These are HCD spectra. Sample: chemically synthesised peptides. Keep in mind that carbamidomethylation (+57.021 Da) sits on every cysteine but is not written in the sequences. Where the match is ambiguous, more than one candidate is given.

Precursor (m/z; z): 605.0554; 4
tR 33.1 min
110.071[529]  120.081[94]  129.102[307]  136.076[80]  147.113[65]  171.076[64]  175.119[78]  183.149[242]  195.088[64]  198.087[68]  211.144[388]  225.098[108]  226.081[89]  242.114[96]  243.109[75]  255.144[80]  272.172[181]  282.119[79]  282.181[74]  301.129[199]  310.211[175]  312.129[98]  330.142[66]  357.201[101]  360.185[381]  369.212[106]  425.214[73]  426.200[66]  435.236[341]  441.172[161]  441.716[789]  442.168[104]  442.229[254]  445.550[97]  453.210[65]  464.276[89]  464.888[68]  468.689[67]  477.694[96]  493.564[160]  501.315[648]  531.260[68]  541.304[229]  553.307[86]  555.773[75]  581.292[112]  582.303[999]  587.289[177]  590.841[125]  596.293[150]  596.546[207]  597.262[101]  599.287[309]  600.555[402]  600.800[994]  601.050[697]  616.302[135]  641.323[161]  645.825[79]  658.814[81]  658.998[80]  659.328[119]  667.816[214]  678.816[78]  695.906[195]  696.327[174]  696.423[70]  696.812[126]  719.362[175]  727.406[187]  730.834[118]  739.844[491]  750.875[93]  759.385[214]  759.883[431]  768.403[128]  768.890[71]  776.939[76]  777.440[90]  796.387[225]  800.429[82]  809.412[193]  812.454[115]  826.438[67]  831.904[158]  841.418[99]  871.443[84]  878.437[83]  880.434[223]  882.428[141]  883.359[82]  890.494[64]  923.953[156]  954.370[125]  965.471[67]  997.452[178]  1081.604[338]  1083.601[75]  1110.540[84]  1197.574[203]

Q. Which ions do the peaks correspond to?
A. 175.119: y1; 272.172: y2; 435.236: y3; 582.303: y4; 719.362: y5; 360.185: y5++; 882.428: y6; 441.716: y6++; 997.452: y7; 1110.540: y8; 555.773: y8++; 1197.574: y9; 599.287: y9++; 667.816: y10++; 445.550: y10+++; 696.327: y11++; 739.844: y12++; 493.564: y12+++; 796.387: y13++; 531.260: y13+++; 831.904: y14++; 880.434: y15++; 587.289: y15+++; 923.953: y16++; 616.302: y16+++; 658.998: y17+++; 243.109: b2; 330.142: b3; 826.438: b8; 255.144: y2-NH3; 658.814: y10-H2O++; 730.834: y12-H2O++; 225.098: b2-H2O; 226.081: b2-NH3; 312.129: b3-H2O; 425.214: b4-H2O; 426.200: b4-NH3; 553.307: b5-H2O; 641.323: b6-NH3; 809.412: b8-NH3; 645.825: b13-NH3++; 759.385: b15-H2O++; 759.883: b15-NH3++; 841.418: b16-NH3++; 600.555: precursor-H2O++++; 600.800: precursor-NH3++++; 195.088: int. GH; 282.119: int. SGH; 282.181: int. PAL; 301.129: int. YH; 369.212: int. SPAL; 453.210: int. HSID; 110.071: imm H; 120.081: imm F; 136.076: imm Y; 601.050: precursor-NH3++++ isotope; 659.328: y17+++ isotope

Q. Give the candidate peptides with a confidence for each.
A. QNSLKSPALSGHSIDYHFYPR
ID confidence: 0.99
Other contenders: none

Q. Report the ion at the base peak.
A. m/z 582.303 corresponds to y4, i.e. the last 4 residues (FYPR), charge 1+.

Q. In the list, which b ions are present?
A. b2, b3 and b8.

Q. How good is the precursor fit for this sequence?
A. Since the calculated m/z is 605.0554, the error works out to 0.0 ppm.

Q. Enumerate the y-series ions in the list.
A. y1, y2, y3, y4, y5, y6, y7, y8, y9, y10, y11, y12, y13, y14, y15, y16 and y17.